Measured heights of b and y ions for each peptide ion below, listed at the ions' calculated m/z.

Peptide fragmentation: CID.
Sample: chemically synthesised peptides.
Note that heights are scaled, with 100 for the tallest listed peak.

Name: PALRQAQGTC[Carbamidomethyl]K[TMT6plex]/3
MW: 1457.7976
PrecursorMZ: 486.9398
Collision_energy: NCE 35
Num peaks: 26
169.097 11 b2
188.642 1 y1(2+)
219.645 1 b4(2+)
268.657 29 y2(2+)
282.181 4 b3
283.674 5 b5(2+)
319.181 26 y3(2+)
347.691 10 y4(2+)
376.276 60 y1
383.222 65 b7(2+)
411.733 27 b8(2+)
438.282 27 b4
447.239 13 y6(2+)
462.257 33 b9(2+)
511.269 7 y7(2+)
536.306 100 y2
542.272 11 b10(2+)
566.341 16 b5
589.319 27 y8(2+)
637.378 63 b6
645.861 90 y9(2+)
681.380 60 y10(2+)
694.376 48 y4
765.437 26 b7
822.458 16 b8
923.506 5 b9

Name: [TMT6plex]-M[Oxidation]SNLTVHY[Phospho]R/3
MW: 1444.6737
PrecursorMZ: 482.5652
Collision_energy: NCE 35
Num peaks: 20
175.119 17 y1
209.578 3 y2(2+)
278.107 58 y3(2+)
327.642 34 y4(2+)
377.206 14 b1
378.165 35 y5(2+)
418.149 46 y2
434.707 24 y6(2+)
464.238 70 b2
491.729 6 y7(2+)
514.773 20 b7(2+)
555.208 100 y3
578.281 43 b3
636.288 26 b8(2+)
654.276 71 y4
691.365 29 b4
755.324 36 y5
792.412 17 b5
868.408 2 y6
891.481 15 b6

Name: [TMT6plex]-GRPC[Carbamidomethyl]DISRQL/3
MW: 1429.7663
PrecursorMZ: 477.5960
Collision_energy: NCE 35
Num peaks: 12
222.150 10 b2(2+)
408.205 100 b5(2+)
416.262 10 y3
443.293 5 b2
446.221 10 y7(2+)
464.747 15 b6(2+)
494.748 10 y8(2+)
503.294 35 y4
508.263 25 b7(2+)
586.314 30 b8(2+)
616.378 55 y5
731.405 10 y6

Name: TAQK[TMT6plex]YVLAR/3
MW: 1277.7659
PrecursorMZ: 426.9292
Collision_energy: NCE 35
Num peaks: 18
173.092 19 b2
175.119 5 y1
229.658 6 y4(2+)
246.156 10 y2
301.151 8 b3
311.190 3 y5(2+)
329.708 92 b4(2+)
359.240 86 y3
411.240 68 b5(2+)
458.309 60 y4
460.774 89 b6(2+)
489.819 82 y6(2+)
517.316 14 b7(2+)
552.834 10 b8(2+)
553.848 100 y7(2+)
589.366 6 y8(2+)
621.372 62 y5
658.409 2 b4

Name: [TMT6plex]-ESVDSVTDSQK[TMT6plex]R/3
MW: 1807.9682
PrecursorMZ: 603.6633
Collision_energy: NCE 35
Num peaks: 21
175.119 2 y1
266.692 4 y2(2+)
359.213 13 b1
431.751 4 y5(2+)
446.245 5 b2
482.275 4 y6(2+)
532.377 4 y2
545.313 9 b3
575.325 100 y8(2+)
632.838 7 y9(2+)
660.340 75 b4
682.373 4 y10(2+)
725.889 31 y11(2+)
747.372 22 b5
817.935 42 b11(2+)
846.441 13 b6
862.494 4 y5
947.488 5 b7
963.542 4 y6
1062.515 55 b8
1149.547 4 b9

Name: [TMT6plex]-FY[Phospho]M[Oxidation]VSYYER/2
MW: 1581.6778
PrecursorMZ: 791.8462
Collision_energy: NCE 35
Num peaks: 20
304.162 35 y2
315.648 3 y4(2+)
359.164 14 y5(2+)
377.239 99 b1
408.698 6 y6(2+)
467.225 71 y3
482.216 10 y7(2+)
603.730 12 y8(2+)
620.268 29 b2
630.288 100 y4
717.320 99 y5
767.304 46 b3
816.389 22 y6
866.372 65 b4
953.404 36 b5
963.424 18 y7
1116.467 33 b6
1206.454 67 y8
1279.531 40 b7
1408.573 95 b8

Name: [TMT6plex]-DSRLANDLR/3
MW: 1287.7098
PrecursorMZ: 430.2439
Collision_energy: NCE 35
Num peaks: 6
175.119 1 y1
288.203 37 y2
345.197 13 b1
472.767 12 y8(2+)
501.264 100 b7(2+)
557.806 1 b8(2+)